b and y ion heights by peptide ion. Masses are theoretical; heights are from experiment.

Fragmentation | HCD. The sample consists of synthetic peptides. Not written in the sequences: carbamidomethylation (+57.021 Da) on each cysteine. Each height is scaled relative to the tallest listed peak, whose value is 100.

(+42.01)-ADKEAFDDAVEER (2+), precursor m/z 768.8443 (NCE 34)
175.119 22 y1
229.082 3 b2
304.162 27 y2
357.177 10 b3
433.204 10 y3
486.219 34 b4
532.273 7 y4
557.257 14 b5
603.310 44 y5
654.807 16 y11++
712.320 6 y12++
718.337 39 y6
819.352 3 b7
833.364 34 y7
980.432 61 y8
1051.469 100 y9
1180.512 57 y10
1308.607 3 y11

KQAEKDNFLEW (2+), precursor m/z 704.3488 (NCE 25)
205.097 27 y1
257.161 7 b2
334.140 18 y2
447.224 4 y3
457.241 13 b4
481.241 6 b8++
537.783 20 b9++
585.336 5 b5
594.292 12 y4
602.304 100 b10++
700.362 6 b6
814.405 6 b7
951.457 10 y7
961.474 16 b8
1074.558 59 b9
1080.500 6 y8
1151.537 24 y9
1203.600 26 b10
1279.595 19 y10

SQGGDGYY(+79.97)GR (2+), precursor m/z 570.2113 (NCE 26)
216.098 47 b2
232.140 4 y2
273.119 8 b3
405.645 1 y6++
445.168 6 b5
462.666 2 y8++
475.170 11 y3
526.695 6 y9++
638.233 5 y4
695.255 28 y5
810.282 8 y6
867.303 14 y7
924.325 100 y8

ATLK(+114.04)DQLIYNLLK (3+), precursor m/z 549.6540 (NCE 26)
147.113 4 y1
173.092 16 b2
260.197 4 y2
322.174 1 b5++
325.697 5 y5++
373.281 3 y3
382.239 12 y6++
386.203 6 b6++
438.781 4 y7++
442.745 12 b7++
487.324 11 y4
499.287 4 b8++
528.314 4 b4
560.324 1 y9++
637.841 1 b10++
643.341 4 b5
650.387 100 y5
681.393 23 y10++
694.383 2 b11++
737.935 57 y11++
763.471 73 y6
771.400 23 b6
788.459 7 y12++
876.555 16 y7
884.484 33 b7
997.568 3 b8
1004.614 2 y8
1119.641 4 y9